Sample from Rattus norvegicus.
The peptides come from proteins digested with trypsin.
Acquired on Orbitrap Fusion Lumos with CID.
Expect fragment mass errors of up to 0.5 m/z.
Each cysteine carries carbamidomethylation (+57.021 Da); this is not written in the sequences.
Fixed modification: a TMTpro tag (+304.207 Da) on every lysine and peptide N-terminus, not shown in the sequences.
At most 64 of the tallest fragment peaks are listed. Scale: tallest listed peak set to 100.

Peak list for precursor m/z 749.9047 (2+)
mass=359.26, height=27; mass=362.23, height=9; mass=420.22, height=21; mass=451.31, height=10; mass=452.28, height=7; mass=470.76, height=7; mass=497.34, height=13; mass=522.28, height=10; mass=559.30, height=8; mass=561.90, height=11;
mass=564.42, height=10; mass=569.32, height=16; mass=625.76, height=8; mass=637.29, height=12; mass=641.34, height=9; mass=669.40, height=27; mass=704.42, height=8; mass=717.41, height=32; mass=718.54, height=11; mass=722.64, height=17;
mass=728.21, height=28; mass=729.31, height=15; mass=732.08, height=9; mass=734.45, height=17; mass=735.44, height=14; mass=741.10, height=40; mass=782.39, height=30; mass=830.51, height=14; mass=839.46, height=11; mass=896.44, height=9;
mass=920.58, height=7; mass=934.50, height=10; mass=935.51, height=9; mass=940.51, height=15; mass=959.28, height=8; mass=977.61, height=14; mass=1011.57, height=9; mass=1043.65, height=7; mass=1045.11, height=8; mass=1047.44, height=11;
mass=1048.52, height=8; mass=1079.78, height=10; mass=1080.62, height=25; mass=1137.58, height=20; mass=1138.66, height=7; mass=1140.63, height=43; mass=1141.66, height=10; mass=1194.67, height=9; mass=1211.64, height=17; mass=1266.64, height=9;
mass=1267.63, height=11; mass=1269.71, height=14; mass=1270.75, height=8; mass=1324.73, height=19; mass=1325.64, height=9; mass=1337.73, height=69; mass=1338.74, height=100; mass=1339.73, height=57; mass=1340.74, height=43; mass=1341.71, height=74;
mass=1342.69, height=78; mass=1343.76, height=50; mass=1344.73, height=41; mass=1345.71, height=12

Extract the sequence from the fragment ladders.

Precursor m/z = 749.9047, charge = 2+, neutral mass = 1497.795 Da.

y ladder as read from the C-terminus, with water plus a proton (19.018) as the base:
y ion 359.26: +340.24 = a gap of unknown composition
y ion 559.30: +200.04 = possibly A + E, or L/I + S, or T + V
y ion 717.41: +158.11 = possibly A + S, or G + T
y ion 830.51: +113.10 = L/I
y ion 977.61: +147.10 = F
y ion 1137.58: +159.97 = C(+57.02)
End of the y ladder to MH+: 361.22 = G with the terminal +304.21

From the N-terminus, the b series, with one proton (1.007) as its origin:
b1 362.23: +361.22 = G with the terminal +304.21
b2 522.28: +160.05 = C(+57.02)
b3 669.40: +147.12 = F
b4 782.39: +112.99 = L/I
b5 839.46: +57.07 = G
b6 940.51: +101.05 = T
b7 1011.57: +71.06 = A
b8 1140.63: +129.06 = E
b9 1211.64: +71.01 = A
b10 1324.73: +113.09 = L/I
Taking water and the last b ion from MH+ leaves 156.06 = R

The match is the peptide GCFLGTAEALR. Its calculated mass is 1497.793 Da. The masses do not tell L from I, so that choice is not read from the ladders.

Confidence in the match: firm, 99%
Identified fragments:
ion	m/z
y3	359.26
b1	362.23
b2	522.28
y5	559.30
y10++	569.32
a3	641.34
b3	669.40
y7	717.41
y7 13C	718.54
precursor-H2O++	741.10
b4	782.39
y8	830.51
b5	839.46
b6	940.51
y9	977.61
b7	1011.57
y10	1137.58
y10 13C	1138.66
b8	1140.63
b8 13C	1141.66
b9	1211.64
b10	1324.73
b10 13C	1325.64